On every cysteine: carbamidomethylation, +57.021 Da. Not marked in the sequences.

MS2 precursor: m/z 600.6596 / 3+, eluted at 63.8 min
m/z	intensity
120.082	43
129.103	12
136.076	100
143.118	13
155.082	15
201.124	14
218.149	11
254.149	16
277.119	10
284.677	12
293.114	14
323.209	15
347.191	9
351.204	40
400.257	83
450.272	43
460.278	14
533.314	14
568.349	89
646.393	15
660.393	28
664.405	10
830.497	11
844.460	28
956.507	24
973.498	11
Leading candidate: PGPVVTLYEFEPAPGVK [0.99]
Precursor mass error: +3.6 ppm | Intensity explained: 88% | Backbone bonds with an ion: 8 of 16 | Source protein: Hypothetical FtsK, cell division protein (BruAb2_0694, Q577T3) | Protein's organism: Brucella abortus | Neutral mass: 1798.957 Da | Residues whose order the peaks leave open: P1-G2, P3-V4, T6-L7, F10-E11, P12-A13, P14-K17
Assigned peaks:
120.082	43	F immonium
129.103	12	y1-H2O
136.076	100	Y immonium
143.118	13	none
155.082	15	b2
201.124	14	int(VT)
218.149	11	none
254.149	16	int(GPV)
277.119	10	int(EF)
284.677	12	y6^2+
293.114	14	int(YE)
323.209	15	a4
347.191	9	none
351.204	40	b4
400.257	83	y4
450.272	43	b5
460.278	14	none
533.314	14	b6-H2O
568.349	89	y6
646.393	15	b7-H2O
660.393	28	none
664.405	10	b7
830.497	11	none
844.460	28	y8
956.507	24	b9
973.498	11	y9

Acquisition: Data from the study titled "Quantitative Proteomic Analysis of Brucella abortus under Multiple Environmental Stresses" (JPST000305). Derived from Brucella abortus. The sample: strain: 104-M; material: cells. The digestion used trypsin. The mass spectrometer used for acquisition was Q Exactive.